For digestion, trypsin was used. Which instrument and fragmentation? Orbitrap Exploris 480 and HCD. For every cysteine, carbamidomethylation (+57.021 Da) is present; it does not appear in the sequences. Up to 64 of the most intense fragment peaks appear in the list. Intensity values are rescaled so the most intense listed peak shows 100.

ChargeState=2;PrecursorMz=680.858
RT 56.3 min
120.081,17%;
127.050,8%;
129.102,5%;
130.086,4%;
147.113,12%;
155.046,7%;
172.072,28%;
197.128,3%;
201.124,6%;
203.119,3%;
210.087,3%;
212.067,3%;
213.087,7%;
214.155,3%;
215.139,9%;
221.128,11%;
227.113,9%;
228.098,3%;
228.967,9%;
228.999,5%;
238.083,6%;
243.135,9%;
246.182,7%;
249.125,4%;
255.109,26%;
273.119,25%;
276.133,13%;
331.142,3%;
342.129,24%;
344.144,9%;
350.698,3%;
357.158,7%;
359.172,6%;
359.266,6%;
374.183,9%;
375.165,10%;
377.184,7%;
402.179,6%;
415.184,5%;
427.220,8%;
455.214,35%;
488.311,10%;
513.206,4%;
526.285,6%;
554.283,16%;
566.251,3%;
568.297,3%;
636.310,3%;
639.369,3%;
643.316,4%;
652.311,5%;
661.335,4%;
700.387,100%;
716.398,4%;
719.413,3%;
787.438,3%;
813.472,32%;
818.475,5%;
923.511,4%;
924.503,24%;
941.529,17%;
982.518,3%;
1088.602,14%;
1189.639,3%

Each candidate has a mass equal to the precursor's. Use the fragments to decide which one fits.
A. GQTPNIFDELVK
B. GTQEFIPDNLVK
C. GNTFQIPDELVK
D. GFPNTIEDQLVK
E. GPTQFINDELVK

Result: C, GNTFQIPDELVK. The b and y ion matches total 4 for A, 3 for B, 13 for C, 3 for D and 4 for E.

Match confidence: 99%
Fragment assignments: 120.081 = imm. F; 129.102 = y1-18; 130.086 = y1-17; 147.113 = y1; 155.046 = b2-17; 172.072 = b2; 213.087 = internal-PD; 215.139 = internal-EL-28; 221.128 = internal-TF-28; 243.135 = internal-EL; 246.182 = y2; 249.125 = internal-TF; 255.109 = b3-18; 273.119 = b3; 276.133 = internal-FQ; 342.129 = internal-PDE; 350.698 = y6^2; 359.172 = internal-TFQ-18; 359.266 = y3; 377.184 = internal-TFQ; 402.179 = b4-18; 455.214 = internal-IPDE; 488.311 = y4; 554.283 = internal-PDELV; 643.316 = b6-18; 661.335 = b6; 700.387 = y6; 813.472 = y7; 923.511 = y8-18; 924.503 = y8-17; 941.529 = y8; 1088.602 = y9; 1189.639 = y10